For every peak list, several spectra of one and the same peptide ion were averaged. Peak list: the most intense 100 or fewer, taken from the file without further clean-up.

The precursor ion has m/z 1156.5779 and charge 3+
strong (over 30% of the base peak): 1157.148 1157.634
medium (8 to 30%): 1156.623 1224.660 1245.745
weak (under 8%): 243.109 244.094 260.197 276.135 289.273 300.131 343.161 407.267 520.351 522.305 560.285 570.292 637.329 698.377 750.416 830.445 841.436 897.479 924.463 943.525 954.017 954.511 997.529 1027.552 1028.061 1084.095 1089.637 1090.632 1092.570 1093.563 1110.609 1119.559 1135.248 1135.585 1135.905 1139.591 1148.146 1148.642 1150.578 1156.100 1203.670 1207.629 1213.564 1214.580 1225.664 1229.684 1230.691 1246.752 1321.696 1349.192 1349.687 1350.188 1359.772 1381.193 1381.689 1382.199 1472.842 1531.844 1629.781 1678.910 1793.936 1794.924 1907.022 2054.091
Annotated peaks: {"522.305": "y(4)", "637.329": "y(5)", "750.416": "y(6)", "1381.193": "y(23)²⁺", "243.109": "b(2)", "300.131": "b(3)", "560.285": "b(5)", "1629.781": "b(14)", "1203.670": "y(10)-CH4SO", "1349.192": "y(23)-CH4SO²⁺", "1135.248": "parent-CH4SO³⁺", "1150.578": "parent-H2O³⁺", "1135.585": "parent-CH4SO³⁺+i", "1135.905": "parent-CH4SO³⁺+2i", "1349.687": "y(23)-CH4SO²⁺+i", "1350.188": "y(23)-CH4SO²⁺+2i", "1381.689": "y(23)²⁺+i", "1382.199": "y(23)²⁺+2i"}
Peptide call: NQGLFFPHDLPEFSLTEIDEM[Oxidation]LKLDFVTR, 0.90
Molecular formula: C159H239N37O48S
Explained intensity: 10%
Order not fixed by the main ion series: N1-Q2, L4-F5, P7-S14, L15-K23, F26-R29

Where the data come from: Material from Escherichia coli was analysed. Acquired with HCD fragmentation.